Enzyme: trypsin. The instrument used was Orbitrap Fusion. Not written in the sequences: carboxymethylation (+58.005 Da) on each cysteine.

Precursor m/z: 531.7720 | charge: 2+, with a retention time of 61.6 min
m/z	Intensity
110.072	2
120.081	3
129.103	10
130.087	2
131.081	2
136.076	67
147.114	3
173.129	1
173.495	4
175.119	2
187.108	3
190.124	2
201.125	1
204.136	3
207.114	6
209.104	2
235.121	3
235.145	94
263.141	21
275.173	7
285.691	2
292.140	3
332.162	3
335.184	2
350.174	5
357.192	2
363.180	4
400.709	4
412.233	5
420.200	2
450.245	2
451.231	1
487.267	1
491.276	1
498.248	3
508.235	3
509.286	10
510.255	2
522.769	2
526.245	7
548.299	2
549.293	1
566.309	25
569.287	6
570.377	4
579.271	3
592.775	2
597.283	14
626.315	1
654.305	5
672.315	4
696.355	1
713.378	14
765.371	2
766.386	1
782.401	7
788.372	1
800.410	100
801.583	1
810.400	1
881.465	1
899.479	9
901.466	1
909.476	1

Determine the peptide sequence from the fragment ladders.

Precursor neutral mass is 1061.529 Da (m/z 531.7720, charge state 2+).

y ladder, read from the C-terminal end, beginning with water plus a proton (19.018):
y1 147.114: +128.096 = K
y2 204.136: +57.022 = G
y3 275.173: +71.037 = A
y4 412.233: +137.060 = H
y5 509.286: +97.053 = P
y6 566.309: +57.023 = G
y7 713.378: +147.069 = F
y8 800.410: +87.032 = S
y9 899.479: +99.069 = V
Beyond the last y ion, up to the whole peptide (MH+): 163.06 = Y

b ladder from the N-terminus, baseline proton = 1.007:
b2 263.141: +262.134 = a gap that may be V + Y (this step gives no order)
b3 350.174: +87.033 = S
b(n) 788.372: +438.198 = a gap of unknown composition
From the last b ion to the whole peptide (MH+, less water): 256.15 = a gap that may be K + Q (this step gives no order)

Record: peptide YVSFGPHAGK, matched; mass 1061.529 Da, calculated.

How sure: 99%
Ions assigned: 800.41 -> y8 | 235.15 -> a2 | 136.08 -> imm Y | 566.31 -> y6 | 263.14 -> b2 | 713.38 -> y7 | 509.29 -> y5 | 129.10 -> y1-H2O | 899.48 -> y9 | 275.17 -> y3 | 782.40 -> y8-H2O | 412.23 -> y4 | 350.17 -> b3 | 363.18 -> int GPHA | 400.71 -> y8²⁺ | 204.14 -> y2 | 235.12 -> int PH | 332.16 -> b3-H2O | 187.11 -> y2-NH3 | 120.08 -> imm F | 147.11 -> y1 | 292.14 -> int GPH | 110.07 -> imm H | 357.19 -> y7²⁺ | 130.09 -> y1-NH3 | 450.25 -> y9²⁺ | 522.77 -> precursor-H2O²⁺ | 209.10 -> int HA | 696.36 -> y7-NH3 | 788.37 -> b7 | 881.47 -> y9-H2O